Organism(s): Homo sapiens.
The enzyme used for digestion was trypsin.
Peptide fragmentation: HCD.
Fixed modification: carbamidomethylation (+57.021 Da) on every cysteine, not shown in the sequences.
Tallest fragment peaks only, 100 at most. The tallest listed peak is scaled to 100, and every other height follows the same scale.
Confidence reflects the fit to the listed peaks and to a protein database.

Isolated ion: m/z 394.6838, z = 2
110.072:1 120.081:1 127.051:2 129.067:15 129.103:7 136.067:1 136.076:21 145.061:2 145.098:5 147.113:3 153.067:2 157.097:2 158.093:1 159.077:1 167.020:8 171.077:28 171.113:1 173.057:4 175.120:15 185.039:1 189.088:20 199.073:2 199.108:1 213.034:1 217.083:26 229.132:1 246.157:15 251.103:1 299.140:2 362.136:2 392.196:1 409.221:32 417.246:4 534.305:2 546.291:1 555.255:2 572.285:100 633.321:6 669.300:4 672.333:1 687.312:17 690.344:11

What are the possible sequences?
TDYYAR, confident, 99%

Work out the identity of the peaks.
175.120 -> y1; 246.157 -> y2; 409.221 -> y3; 572.285 -> y4; 687.312 -> y5; 217.083 -> b2; 158.093 -> y1-NH3; 229.132 -> y2-NH3; 392.196 -> y3-NH3; 555.255 -> y4-NH3; 669.300 -> y5-H2O; 199.073 -> b2-H2O; 362.136 -> b3-H2O; 189.088 -> a2; 136.076 -> immonium Y